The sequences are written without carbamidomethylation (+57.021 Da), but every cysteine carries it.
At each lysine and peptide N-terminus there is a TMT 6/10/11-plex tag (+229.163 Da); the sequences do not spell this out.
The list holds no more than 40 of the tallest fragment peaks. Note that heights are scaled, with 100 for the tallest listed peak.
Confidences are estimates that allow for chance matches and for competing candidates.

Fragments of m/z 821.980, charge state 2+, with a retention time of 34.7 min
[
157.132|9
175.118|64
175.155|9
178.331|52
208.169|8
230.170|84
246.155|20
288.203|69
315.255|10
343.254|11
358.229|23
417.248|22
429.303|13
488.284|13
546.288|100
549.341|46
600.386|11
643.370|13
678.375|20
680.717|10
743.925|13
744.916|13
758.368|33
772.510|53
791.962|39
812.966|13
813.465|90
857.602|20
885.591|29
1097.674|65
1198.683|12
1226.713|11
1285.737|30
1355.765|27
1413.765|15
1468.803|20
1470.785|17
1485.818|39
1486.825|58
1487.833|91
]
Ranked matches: {"QGKIPDEELR": 0.99}
Modifications: only the fixed ones | Chemical formula: C66[13C]8H125N17[15N]2O22 | Theoretical neutral mass: 1641.9456 Da | Bonds covered: 7 of 9 | Neutral mass: 1641.945 Da | Order not shown by the fragments: G2-K3, P5-D6
Matched peaks: 175.118 [y1]; 288.203 [y2]; 417.248 [y3]; 546.288 [y4]; 758.368 [y6]; 1285.737 [y9]; 643.370 [y9++]; 358.229 [b1]; 772.510 [b3]; 885.591 [b4]; 1097.674 [b6]; 549.341 [b6++]; 1226.713 [b7]; 1355.765 [b8]; 678.375 [b8++]; 857.602 [a4]; 812.966 [precursor-H2O++]; 813.465 [precursor-NH3++]; 230.170 [tag ion]

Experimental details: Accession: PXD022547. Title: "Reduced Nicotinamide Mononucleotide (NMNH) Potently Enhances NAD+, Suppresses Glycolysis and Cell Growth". This one is from Homo sapiens. Recorded for this sample: material: cultured cells. Cleaved with trypsin. Instrument and fragmentation method: Orbitrap Fusion Lumos, HCD.